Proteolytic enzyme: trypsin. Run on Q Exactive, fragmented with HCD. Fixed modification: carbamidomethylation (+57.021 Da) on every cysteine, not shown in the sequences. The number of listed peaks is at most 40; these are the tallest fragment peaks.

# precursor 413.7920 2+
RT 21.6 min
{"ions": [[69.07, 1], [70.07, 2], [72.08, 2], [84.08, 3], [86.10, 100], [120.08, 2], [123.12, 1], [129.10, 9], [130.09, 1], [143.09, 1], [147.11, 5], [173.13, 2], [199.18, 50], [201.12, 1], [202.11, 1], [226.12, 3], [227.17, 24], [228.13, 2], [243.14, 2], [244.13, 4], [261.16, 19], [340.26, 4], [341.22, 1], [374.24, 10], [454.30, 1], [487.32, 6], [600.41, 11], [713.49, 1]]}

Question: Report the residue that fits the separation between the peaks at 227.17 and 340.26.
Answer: Delta = 113.09; match: leucine or isoleucine (L/I) (residue mass 113.08).

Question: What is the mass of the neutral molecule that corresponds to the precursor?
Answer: The expression (m/z − 1.00728) × 2 evaluates to 825.569 Da.

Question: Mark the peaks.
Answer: y1 147.11, y2 261.16, y3 374.24, y4 487.32, y5 600.41, y6 713.49, b2 227.17, b3 340.26, y1-H2O 129.10, y1-NH3 130.09, y2-H2O 243.14, y2-NH3 244.13, a2 199.18, int. IN 228.13, int. LIN 341.22, int. ILIN 454.30, imm(K-NH3) 84.08, imm(L/I) 86.10

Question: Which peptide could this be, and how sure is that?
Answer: LIILINK
Probability correct: 0.95
Next best: none close

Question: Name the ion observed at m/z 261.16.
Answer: The signal at m/z 261.16 is annotated y2: the last 2 residues (NK), charge 1+.

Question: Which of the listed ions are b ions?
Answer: b2 and b3.

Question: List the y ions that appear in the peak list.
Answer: y1, y2, y3, y4, y5 and y6.

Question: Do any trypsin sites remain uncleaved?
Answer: Missed sites: 0.